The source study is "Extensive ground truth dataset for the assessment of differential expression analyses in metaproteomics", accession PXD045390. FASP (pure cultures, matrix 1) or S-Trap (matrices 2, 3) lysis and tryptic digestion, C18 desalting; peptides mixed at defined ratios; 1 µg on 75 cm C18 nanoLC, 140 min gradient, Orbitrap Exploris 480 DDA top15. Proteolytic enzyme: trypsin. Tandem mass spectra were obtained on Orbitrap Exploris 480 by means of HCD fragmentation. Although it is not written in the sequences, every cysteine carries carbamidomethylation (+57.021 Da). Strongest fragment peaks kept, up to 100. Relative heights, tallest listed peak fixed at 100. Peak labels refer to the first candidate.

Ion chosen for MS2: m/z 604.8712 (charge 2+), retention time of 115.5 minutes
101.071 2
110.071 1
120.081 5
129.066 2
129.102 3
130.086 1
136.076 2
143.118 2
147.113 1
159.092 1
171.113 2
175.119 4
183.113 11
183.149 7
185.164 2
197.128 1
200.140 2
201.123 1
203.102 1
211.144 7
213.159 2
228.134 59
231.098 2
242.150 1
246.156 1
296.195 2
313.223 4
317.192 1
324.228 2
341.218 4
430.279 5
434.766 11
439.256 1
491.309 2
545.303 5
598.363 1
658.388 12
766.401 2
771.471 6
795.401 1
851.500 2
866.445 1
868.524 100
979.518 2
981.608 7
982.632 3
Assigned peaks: 175.119 = y1; 246.156 = y2; 317.192 = y3; 430.279 = y4; 545.303 = y5; 658.388 = y6; 771.471 = y7; 868.524 = y8; 434.766 = y8++; 981.608 = y9; 491.309 = y9++; 129.066 = b2; 228.134 = b3; 341.218 = b4; 851.500 = y8-NH3; 101.071 = a2; 200.140 = a3; 313.223 = a4; 143.118 = internal AV-CO; 171.113 = internal AV; 183.149 = internal LP-CO; 185.164 = internal VL-CO; 211.144 = internal LP; 213.159 = internal VL; 324.228 = internal LPI; 439.256 = internal PIID
Suggested sequence: GAVLPIIDLAAR
Probability: 0.99
PTMs: none; Formula: C55H97N15O15; Error: -0.8 ppm; Matched intensity: 85%; Cleavages seen: 10 of 11; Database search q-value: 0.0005; Observed mass: 1207.728 Da; Residues the ladder does not order: G1-A2